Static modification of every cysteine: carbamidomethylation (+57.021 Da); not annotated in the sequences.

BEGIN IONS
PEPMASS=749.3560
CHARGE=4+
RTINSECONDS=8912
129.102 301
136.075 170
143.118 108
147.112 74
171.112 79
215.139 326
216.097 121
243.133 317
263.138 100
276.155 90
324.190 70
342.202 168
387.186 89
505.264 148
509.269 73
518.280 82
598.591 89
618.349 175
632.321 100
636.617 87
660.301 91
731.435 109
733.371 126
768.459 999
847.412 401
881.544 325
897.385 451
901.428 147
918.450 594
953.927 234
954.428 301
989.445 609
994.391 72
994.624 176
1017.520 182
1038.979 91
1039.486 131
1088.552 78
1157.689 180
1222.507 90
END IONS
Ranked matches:
- KMM[Oxidation]QTENDLDKAQEDLAVANTNLEEK | toss-up, 50%
- KM[Oxidation]MQTENDLDKAQEDLAVANTNLEEK | toss-up, 40%
Explained peaks, taking the likeliest candidate:
m/z 989.445: b17++
m/z 918.450: y8
m/z 897.385: b15++
m/z 847.412: y7
m/z 954.428: b16++ iso1
m/z 129.102: y1-H2O
m/z 953.927: b16++
m/z 1017.520: y9
m/z 901.428: y8-NH3
m/z 1039.486: b18++ iso1
m/z 733.371: y6
m/z 216.097: internal-NT
m/z 143.118: internal-AV-CO
m/z 632.321: y5
m/z 1038.979: b18++
m/z 1222.507: b10
m/z 276.155: y2
m/z 387.186: y3-H2O
m/z 598.591: b15+++
m/z 518.280: y4
m/z 171.112: internal-AV
m/z 1088.552: y10
m/z 147.112: y1
m/z 994.391: b8
Likely interfering peptide: EIVYIIPPNTVLK [z=2] - b2 243.133, b3 342.202, b4 505.264, b5 618.349, b6 731.435, y7 768.459, y8 881.544, y9 994.624, y10 1157.689

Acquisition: The analysed material came from Brugia malayi. Experimental condition: material: whole worms; time: adult male; treatment: PNGase F deglycosylation in 18O water; extract: total tryptic peptides (no enrichment). Digestion of the proteins employed trypsin. The peptides were measured on Q Exactive.